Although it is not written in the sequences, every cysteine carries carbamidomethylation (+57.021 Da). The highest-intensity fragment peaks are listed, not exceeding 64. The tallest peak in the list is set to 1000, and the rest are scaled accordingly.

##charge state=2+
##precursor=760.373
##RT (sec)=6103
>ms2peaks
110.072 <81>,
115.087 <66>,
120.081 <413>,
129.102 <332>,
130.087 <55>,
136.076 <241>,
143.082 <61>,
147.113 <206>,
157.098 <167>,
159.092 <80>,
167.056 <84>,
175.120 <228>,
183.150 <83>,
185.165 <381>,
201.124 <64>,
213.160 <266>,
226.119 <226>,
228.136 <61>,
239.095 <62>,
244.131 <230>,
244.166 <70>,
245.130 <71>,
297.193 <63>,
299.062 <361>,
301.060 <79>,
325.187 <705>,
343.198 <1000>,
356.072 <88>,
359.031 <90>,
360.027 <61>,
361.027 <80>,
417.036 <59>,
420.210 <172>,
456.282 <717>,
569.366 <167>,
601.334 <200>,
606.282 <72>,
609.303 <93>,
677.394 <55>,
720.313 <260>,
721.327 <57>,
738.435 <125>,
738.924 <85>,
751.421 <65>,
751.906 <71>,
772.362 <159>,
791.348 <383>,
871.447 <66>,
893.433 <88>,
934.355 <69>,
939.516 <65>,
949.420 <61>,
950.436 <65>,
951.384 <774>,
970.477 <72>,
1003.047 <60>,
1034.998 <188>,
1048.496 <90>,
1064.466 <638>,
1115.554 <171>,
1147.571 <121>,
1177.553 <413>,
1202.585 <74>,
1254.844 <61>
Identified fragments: 147.113 -> y1 | 420.210 -> y4 | 606.282 -> y6 | 720.313 -> y7 | 791.348 -> y8 | 951.384 -> y9 | 1064.466 -> y10 | 1177.553 -> y11 | 157.098 -> b1 | 244.131 -> b2 | 343.198 -> b3 | 456.282 -> b4 | 569.366 -> b5 | 130.087 -> y1-NH3 | 934.355 -> y9-NH3 | 226.119 -> b2-H2O | 325.187 -> b3-H2O | 129.102 -> a1 | 185.165 -> internal VL-CO | 213.160 -> internal VL
Candidate: [+43.0058]-LSVLLCANADGSEK - secure, 99%
Elemental formula: C62H106N18O24S
Theoretical neutral mass: 1518.7348 Da
Cleavages seen: 10 of 13
Source protein: Major centromere autoantigen B (CENPB, P07199)
Measured neutral mass: 1518.731 Da
Order taken from the database: A9-D10, G11-E13

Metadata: Sample origin: Homo sapiens. The protein sample was treated with trypsin for digestion. Fragmentation was carried out by HCD.